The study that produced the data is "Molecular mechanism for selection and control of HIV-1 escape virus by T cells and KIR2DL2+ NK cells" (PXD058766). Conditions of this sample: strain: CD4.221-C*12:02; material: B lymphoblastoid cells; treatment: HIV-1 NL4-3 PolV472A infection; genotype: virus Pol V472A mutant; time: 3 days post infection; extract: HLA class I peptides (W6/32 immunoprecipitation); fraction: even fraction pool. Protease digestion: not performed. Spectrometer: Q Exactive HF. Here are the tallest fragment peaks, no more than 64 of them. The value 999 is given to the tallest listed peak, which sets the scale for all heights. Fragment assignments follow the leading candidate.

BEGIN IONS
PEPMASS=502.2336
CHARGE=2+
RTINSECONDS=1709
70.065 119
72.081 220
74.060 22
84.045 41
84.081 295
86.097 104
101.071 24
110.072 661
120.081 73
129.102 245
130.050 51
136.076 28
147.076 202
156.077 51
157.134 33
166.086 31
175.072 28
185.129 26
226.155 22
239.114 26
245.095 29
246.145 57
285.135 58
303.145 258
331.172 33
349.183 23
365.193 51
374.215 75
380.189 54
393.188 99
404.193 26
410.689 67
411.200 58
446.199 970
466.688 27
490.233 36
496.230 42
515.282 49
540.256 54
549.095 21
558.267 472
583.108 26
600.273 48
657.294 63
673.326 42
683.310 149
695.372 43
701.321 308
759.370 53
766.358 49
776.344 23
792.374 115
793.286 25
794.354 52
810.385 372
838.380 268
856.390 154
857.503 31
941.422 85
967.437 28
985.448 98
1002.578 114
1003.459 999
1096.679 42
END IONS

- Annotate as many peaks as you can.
  166.086: y1 +F
303.145: y2 +H
404.193: y3 +T
558.267: y5 +PG
175.072: b2 +SS
331.172: b3 +R
446.199: b4 +D
600.273: b6 +PG
701.321: b7 +T
838.380: b8 +H
285.135: y2-H2O
540.256: y5-H2O
683.310: b7-H2O
410.689: b8-H2O^2
147.076: a2
673.326: a7
810.385: a8
1003.459: precursor
239.114: internal TH
393.188: internal PGTH
70.065: P immonium
74.060: T immonium
110.072: H immonium
120.081: F immonium

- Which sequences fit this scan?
  SSRDPGTHF (prob. 99%)

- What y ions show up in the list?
  y1, y2, y3 and y5.

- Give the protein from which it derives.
  Signal-transducing adaptor protein 2 (STAP2, Q9UGK3, Homo sapiens), residues 79 to 87.